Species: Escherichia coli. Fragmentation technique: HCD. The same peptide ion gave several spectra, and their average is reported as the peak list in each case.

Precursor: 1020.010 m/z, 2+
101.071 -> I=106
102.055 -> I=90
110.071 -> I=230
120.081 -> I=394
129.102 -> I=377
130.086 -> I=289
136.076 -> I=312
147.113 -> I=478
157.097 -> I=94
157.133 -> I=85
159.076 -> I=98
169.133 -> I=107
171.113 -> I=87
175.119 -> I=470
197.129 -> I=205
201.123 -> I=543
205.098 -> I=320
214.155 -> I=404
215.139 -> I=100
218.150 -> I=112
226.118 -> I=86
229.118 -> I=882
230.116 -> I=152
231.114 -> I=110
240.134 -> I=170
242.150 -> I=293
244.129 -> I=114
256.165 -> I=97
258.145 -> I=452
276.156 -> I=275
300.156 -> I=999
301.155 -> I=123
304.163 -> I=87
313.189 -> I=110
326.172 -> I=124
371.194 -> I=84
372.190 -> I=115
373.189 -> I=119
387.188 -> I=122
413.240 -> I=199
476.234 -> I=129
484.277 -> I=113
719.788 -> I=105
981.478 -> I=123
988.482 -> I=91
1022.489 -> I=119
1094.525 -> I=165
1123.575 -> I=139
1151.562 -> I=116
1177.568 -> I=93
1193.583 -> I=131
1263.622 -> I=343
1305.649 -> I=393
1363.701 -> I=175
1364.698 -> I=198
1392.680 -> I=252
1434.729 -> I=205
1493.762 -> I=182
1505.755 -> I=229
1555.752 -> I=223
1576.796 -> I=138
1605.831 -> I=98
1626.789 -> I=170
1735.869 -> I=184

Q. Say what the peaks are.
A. 147.113 [y1] | 276.156 [y2] | 981.478 [y8] | 1305.649 [y12] | 1392.680 [y13] | 1555.752 [y14] | 1626.789 [y15] | 229.118 [b2] | 300.156 [b3] | 413.240 [b4] | 484.277 [b5] | 129.102 [y1-H2O] | 130.086 [y1-NH3] | 258.145 [y2-H2O] | 201.123 [a2] | 157.097 [internal-GV] | 171.113 [internal-VA] | 240.134 [internal-AAP] | 242.150 [internal-VAA] | 256.165 [internal-ALA] | 102.055 [imm E] | 136.076 [imm Y] | 301.155 [b3 M+1]

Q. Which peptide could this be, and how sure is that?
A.
1) DLALAYSPGVAAPC(cam)LEIEK and a sodium ion in place of a proton (+21.982 Da), position not fixed by the fragments	secure

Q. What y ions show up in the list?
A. y1, y2, y8, y12, y13, y14 and y15.

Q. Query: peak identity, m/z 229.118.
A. The identity of the m/z 229.118 peak is b2: the first 2 residues (DL), charge 1+.